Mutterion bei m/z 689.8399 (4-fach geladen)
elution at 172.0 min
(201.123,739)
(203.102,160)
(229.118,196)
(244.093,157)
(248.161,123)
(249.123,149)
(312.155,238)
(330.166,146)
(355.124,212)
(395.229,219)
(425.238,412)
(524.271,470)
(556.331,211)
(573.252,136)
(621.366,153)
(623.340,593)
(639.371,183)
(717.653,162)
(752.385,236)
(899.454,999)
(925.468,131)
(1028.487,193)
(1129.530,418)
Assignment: EVTLLTVEQDIDDGVTEFEVEFTK (90%)
PTMs: none; Chemical formula: C122H190N26O46; Precursor mass error: -0.8 ppm; Backbone bonds with an ion: 11 of 23; From protein: PepSY domain-containing protein (IGS65_005655, A0AAX1K148); Residues: 77-100; Species: Streptococcus mutans; Observed mass: 2755.330 Da
Matched peaks:
899.454: y7
201.123: a2
623.340: y5
524.271: y4
1129.530: y9
425.238: b4-H2O
312.155: b3-H2O
752.385: y6
395.229: y3
556.331: b5
229.118: b2
1028.487: y8
639.371: b6-H2O
244.093: QD internal
249.123: FT internal
330.166: b3
248.161: y2

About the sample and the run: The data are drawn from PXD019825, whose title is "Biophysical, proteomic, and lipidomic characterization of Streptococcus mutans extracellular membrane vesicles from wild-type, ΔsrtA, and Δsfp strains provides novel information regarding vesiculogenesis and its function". Sample from Streptococcus mutans serotype C. Bligh and Dyer protein extraction, trypsin/Lys-C digestion, nanoLC on C18 with a 260 min gradient, Q Exactive HF Orbitrap, label-free, data-dependent acquisition. The sample: material: cytoplasmic membrane; medium: Terleckyj defined medium; genotype: srtA deletion. The enzyme used for digestion was trypsin. Instrument of acquisition: Q Exactive HF.